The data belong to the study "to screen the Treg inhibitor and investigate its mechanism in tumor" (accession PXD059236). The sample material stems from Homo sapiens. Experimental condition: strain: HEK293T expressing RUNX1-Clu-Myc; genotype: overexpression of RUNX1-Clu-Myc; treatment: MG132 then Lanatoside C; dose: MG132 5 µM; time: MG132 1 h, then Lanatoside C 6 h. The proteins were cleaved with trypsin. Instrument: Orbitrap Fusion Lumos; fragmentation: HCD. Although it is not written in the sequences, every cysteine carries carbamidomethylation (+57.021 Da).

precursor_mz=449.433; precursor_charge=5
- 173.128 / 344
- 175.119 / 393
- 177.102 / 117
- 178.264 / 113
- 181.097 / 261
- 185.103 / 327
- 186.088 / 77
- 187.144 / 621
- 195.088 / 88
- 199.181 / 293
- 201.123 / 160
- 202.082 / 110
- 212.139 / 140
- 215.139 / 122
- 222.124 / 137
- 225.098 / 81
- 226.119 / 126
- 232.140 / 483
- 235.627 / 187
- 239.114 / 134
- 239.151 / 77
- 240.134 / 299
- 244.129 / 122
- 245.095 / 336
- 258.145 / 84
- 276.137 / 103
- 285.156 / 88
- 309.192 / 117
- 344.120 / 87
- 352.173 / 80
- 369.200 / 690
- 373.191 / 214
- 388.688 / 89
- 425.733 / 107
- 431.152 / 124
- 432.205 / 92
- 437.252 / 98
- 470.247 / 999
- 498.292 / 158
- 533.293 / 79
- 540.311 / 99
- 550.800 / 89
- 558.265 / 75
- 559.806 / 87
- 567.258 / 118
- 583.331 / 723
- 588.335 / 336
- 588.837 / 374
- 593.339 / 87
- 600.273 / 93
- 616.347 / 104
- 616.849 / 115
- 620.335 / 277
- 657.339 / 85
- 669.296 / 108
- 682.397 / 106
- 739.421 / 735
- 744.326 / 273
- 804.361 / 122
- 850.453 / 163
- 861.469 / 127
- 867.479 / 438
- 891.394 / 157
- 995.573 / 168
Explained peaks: 175.119 y1 | 232.140 y2 | 369.200 y3 | 185.103 y3++ | 470.247 y4 | 235.627 y4++ | 583.331 y5 | 682.397 y6 | 739.421 y7 | 867.479 y8 | 995.573 y9 | 498.292 y9++ | 620.335 y11++ | 850.453 y15++ | 201.123 b2 | 258.145 b3 | 352.173 y3-NH3 | 425.733 y8-NH3++ | 588.335 y11-CH4SO++ | 240.134 b3-H2O | 173.128 a2 | 186.088 internal QG | 187.144 internal LT-CO | 195.088 internal HG | 202.082 internal SGG | 215.139 internal LT | 239.114 internal TH | 244.129 internal DK | 245.095 internal PM[Oxidation] | 276.137 internal M[Oxidation]K | 285.156 internal QGV | 344.120 internal GGND | 373.191 internal PM[Oxidation]K | 657.339 internal PM[Oxidation]KQGV | 588.837 y11-CH4SO++ iso1
Sequence: ISGGNDKQGFPM[Oxidation]KQGVLTHGR
How sure: firm, 99%
Elemental formula: C95H155N31O30S
Calculated monoisotopic mass: 2242.1277 Da
Share of listed intensity explained: 73%
Cleavages seen: 13 of 20
From protein: Small ribosomal subunit protein eS6 (RPS6, P62753)
Position in protein: 52-72
Organism: Homo sapiens